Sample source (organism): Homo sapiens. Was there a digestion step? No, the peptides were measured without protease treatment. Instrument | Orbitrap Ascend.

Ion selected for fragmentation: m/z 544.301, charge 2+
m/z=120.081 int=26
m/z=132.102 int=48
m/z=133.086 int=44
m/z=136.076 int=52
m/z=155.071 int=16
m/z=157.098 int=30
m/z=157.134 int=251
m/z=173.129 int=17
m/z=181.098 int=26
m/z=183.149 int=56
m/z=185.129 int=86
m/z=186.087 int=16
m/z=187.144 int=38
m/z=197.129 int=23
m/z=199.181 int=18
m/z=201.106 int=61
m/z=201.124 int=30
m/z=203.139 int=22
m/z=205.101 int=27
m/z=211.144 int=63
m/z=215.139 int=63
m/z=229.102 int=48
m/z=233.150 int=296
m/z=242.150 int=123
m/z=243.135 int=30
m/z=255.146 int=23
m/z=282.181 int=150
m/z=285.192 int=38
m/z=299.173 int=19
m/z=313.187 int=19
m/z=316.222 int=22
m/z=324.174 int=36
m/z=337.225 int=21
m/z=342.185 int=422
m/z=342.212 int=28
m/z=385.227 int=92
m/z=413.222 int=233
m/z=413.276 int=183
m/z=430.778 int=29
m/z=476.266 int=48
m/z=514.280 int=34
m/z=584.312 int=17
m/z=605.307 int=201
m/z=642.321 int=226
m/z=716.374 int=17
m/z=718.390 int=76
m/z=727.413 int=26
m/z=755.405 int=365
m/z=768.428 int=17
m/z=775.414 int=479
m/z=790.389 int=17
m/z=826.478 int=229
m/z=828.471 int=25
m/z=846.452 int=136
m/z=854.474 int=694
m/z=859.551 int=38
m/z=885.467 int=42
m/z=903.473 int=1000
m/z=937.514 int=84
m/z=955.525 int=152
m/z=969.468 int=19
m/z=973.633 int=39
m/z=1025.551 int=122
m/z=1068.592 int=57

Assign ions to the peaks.
903.473 -> y9 | 775.414 -> y7 | 157.134 -> a2 | 605.307 -> y5 | 846.452 -> y8 | 242.150 -> b3 | 185.129 -> b2 | 718.390 -> y6 | 476.266 -> y4 | 132.102 -> y1 | 885.467 -> y9-H2O | 285.192 -> a4 | 299.173 -> int(LGAG) | 313.187 -> b4 | 186.087 -> int(GAG)

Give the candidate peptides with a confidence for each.
ALGAGIERMGL (firm)

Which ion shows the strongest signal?
m/z 903.473 is due to y9, that is, the last 9 residues (GAGIERMGL), charge 1+.